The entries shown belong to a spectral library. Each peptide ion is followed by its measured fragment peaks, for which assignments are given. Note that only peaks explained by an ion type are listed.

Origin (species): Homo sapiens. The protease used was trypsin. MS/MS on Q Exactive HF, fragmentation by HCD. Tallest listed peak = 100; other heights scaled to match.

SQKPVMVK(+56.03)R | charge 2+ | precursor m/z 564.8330
84.082=10.63 [imm(K-NH3)]; 169.135=1.31 [PV-CO internal]; 175.120=5.98 [y1];
188.104=1.69 [a2]; 197.129=1.23 [PV internal]; 198.089=1.11 [b2-H2O];
199.073=3.03 [b2-NH3]; 216.099=22.63 [b2]; 257.162=1.05 [QK internal];
327.165=2.53 [b3-NH3]; 328.173=1.18 [PVM internal]; 342.216=1.62 [y2-NH3];
344.195=1.76 [b3]; 359.242=1.36 [y2]; 393.242=4.27 [y6 2+];
448.779=1.81 [y7-NH3 2+]; 457.288=11.71 [y7 2+]; 458.307=2.59 [y3];
556.320=1.72 [parent-NH3 2+]; 589.351=5.67 [y4]; 611.360=1.14 [PVMVK(+56.03) internal];
688.422=4.68 [y5]; 768.449=2.38 [y6-NH3]; 785.473=100.00 [y6];
913.570=11.27 [y7]
Conf.: fairly high, 90%